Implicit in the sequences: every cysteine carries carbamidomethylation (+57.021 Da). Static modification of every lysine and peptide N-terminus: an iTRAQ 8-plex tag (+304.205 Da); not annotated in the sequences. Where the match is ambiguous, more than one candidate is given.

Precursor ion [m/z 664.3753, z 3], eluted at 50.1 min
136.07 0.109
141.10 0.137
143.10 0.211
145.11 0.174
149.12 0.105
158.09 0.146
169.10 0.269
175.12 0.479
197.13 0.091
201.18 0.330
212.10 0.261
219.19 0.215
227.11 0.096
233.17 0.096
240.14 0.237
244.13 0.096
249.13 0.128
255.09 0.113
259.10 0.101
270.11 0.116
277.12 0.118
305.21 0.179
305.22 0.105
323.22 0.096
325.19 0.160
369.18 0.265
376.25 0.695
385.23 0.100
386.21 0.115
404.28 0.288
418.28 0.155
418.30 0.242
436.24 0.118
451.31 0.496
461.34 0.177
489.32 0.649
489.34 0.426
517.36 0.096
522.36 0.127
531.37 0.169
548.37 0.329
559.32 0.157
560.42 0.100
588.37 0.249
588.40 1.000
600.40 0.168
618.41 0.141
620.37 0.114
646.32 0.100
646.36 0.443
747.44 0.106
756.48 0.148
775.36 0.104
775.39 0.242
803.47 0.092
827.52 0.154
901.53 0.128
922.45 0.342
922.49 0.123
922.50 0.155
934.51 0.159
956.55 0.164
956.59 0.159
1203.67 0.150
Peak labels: 175.12 y1, 559.32 y5, 646.36 y6, 775.39 y7, 922.45 y8, 376.25 b1, 489.34 b2, 588.40 b3, 827.52 b6, 956.59 b7, 158.09 y1-NH3, 386.21 y3-NH3, 461.34 a2, 560.42 a3, 244.13 SGV internal, 369.18 PAAE internal
Sequence: ALVPAAELFESGVIDR - 90%
Mods: only the fixed ones
Chemical formula: C83[13C]7H147N22[15N]O27
Precursor mass error: -0.1 ppm
Bond coverage: 10 of 15
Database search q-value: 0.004
Protein's organism: Felis catus
Measured neutral mass: 1990.104 Da

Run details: Sample origin: Felis catus. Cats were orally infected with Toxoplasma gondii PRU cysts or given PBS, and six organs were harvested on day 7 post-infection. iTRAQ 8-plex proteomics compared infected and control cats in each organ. Experimental condition: time: 7 days post-infection. The protein sample was treated with trypsin for digestion. Instrument = TripleTOF 5600.